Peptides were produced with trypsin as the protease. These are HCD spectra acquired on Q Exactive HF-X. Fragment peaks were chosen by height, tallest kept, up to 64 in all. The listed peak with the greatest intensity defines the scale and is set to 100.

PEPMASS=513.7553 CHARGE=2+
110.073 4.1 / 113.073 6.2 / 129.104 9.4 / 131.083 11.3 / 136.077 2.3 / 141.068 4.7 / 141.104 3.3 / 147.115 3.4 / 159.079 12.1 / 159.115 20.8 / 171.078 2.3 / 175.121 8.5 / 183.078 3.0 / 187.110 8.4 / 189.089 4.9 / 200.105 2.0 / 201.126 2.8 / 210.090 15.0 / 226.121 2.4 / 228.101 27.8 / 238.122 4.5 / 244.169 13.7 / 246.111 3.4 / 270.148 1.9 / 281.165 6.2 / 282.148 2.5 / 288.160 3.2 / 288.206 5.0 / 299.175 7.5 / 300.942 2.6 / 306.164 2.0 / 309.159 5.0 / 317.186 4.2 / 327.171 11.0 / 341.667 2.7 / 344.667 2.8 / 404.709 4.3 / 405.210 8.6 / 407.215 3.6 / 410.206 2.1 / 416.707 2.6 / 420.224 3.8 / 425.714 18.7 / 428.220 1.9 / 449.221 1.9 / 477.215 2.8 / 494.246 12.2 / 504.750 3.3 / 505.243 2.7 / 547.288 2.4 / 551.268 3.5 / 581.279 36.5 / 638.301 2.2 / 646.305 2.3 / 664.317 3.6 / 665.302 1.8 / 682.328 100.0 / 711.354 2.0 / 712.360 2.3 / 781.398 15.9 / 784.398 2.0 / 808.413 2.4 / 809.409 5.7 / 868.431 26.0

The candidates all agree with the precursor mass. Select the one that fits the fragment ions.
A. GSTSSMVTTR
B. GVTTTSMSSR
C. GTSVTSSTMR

Answer: C, GTSVTSSTMR.

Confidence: high, 99%
Fragment matches:
131.08	a2
141.07	b2-H2O
159.08	b2
159.12	SV-CO internal
171.08	TS-H2O internal
175.12	y1
187.11	SV internal
189.09	TS internal
201.13	VT internal
228.10	b3-H2O
246.11	b3
270.15	TSV-H2O internal
288.16	TSV internal
306.16	y2
327.17	b4-H2O
341.67	y6++
407.22	y3
425.71	y8-H2O++
428.22	b5-H2O
477.22	y4-NH3
494.25	y4
504.75	parent-H2O++
505.24	parent-NH3++
581.28	y5
664.32	y6-H2O
665.30	y6-NH3
682.33	y6
781.40	y7
868.43	y8